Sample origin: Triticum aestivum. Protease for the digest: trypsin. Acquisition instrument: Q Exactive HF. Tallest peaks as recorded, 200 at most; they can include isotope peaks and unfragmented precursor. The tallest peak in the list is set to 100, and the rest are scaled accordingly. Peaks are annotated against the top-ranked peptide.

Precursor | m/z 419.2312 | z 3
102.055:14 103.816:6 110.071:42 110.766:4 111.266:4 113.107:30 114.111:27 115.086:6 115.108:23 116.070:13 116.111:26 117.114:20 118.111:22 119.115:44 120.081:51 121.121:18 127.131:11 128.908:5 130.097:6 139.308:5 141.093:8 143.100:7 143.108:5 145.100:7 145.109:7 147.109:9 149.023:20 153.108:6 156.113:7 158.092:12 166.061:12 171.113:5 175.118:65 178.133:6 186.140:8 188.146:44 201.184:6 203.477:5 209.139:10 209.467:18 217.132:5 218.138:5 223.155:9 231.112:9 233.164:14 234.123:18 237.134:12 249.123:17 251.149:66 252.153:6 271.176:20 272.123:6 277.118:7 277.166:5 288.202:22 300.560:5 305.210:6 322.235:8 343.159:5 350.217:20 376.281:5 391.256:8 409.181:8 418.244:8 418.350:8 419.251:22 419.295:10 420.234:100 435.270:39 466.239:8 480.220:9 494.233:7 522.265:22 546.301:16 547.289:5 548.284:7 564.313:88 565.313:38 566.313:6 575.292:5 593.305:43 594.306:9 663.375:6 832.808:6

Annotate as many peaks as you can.
mz,ion
102.055,immonium E
110.071,immonium H
113.107,tag reporter
114.111,tag reporter
115.108,tag reporter
116.111,tag reporter
117.114,tag reporter
118.111,tag reporter
119.115,tag reporter
121.121,tag reporter
158.092,y1-NH3
171.113,internal-AV
175.118,y1
209.139,internal-HV-CO
218.138,y3^2+
223.155,a2
237.134,internal-HV
249.123,internal-EF-CO
251.149,b2
252.153,b2 M+1
271.176,y2-NH3
272.123,internal-VGD
277.118,internal-EF
288.202,y2
343.159,internal-VGDA
350.217,b3
409.181,internal-HVGD
435.270,y3
522.265,b5
546.301,y4-H2O
547.289,y4-NH3
564.313,y4
565.313,y4 M+1
566.313,y4 M+2
575.292,b6-H2O
593.305,b6
594.306,b6 M+1
663.375,y5

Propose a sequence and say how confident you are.
LHVGDAVEFLR
Estimated probability: 0.99

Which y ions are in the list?
y1, y2, y3, y4 and y5.

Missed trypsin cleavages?
No site was missed.